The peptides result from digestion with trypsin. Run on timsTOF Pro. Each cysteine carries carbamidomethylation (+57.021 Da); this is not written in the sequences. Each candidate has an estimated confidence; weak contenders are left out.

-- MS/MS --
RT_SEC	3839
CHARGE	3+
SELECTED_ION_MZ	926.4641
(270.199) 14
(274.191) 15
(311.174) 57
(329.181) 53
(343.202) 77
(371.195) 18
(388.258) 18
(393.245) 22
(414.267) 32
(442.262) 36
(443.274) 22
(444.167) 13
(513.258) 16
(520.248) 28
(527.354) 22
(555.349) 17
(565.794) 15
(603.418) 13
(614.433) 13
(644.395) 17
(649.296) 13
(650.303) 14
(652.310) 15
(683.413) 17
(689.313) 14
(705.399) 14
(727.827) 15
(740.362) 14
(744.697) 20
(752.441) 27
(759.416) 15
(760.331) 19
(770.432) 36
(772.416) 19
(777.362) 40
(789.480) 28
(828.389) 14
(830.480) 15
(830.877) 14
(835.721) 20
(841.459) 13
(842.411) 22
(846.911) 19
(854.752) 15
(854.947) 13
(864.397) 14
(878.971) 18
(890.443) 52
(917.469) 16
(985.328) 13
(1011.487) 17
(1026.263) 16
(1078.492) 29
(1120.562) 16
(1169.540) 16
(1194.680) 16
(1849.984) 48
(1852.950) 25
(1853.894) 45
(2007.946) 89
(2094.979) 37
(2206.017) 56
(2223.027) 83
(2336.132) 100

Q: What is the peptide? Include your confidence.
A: VTQILQSPAFKDELEGMIQEQMNK
P(correct): 0.99
Competing matches: none

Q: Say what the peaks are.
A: y4 at 520.248, y5 at 649.296, y6 at 777.362, y7 at 890.443, y9 at 1078.492, y14++ at 846.911, y17 at 2007.946, y18 at 2094.979, y19 at 2223.027, y20 at 2336.132, b3 at 329.181, b4 at 442.262, b5 at 555.349, b6 at 683.413, b7 at 770.432, b16++ at 878.971, y6-NH3 at 760.331, y11-NH3++ at 652.310, y19-NH3 at 2206.017, b3-H2O at 311.174, b7-H2O at 752.441, b15-H2O++ at 841.459, b20-H2O++ at 1120.562, a4 at 414.267, a5 at 527.354, int. IQE at 371.195

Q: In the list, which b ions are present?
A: b3, b4, b5, b6, b7 and b16.

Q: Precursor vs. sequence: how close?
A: With a calculated m/z of 926.4665, the error comes to -2.5 ppm.

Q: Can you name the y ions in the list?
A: y4, y5, y6, y7, y9, y14, y17, y18, y19 and y20.

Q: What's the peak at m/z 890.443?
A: The peak at m/z 890.443 comes from y7, that is, the last 7 residues (IQEQMNK), charge 1+.